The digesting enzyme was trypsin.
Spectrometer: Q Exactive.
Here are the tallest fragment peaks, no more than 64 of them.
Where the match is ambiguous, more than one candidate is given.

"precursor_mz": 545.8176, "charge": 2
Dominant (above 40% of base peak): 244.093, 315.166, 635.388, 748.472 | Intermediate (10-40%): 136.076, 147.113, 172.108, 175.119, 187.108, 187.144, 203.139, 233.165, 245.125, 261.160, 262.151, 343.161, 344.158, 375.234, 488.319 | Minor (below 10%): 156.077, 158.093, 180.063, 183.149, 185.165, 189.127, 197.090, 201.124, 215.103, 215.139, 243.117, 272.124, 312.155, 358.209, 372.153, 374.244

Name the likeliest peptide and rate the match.
AGDVIFLLSR (confidence 99%)

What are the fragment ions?
158.09: y1-17, 175.12: y1, 187.11: internal-DV-28, 201.12: internal-LS, 215.10: internal-DV, 233.17: internal-IF-28, 244.09: b3, 245.13: y2-17, 261.16: internal-IF, 262.15: y2, 272.12: internal-GDV, 315.17: a4, 343.16: b4, 358.21: y3-17, 374.24: internal-IFL, 375.23: y3, 488.32: y4, 635.39: y5, 748.47: y6

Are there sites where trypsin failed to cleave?
There are none.

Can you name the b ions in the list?
b3 and b4.

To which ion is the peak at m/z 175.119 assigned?
Peak m/z 175.119 -> y1: the last residue (R), charge 1+.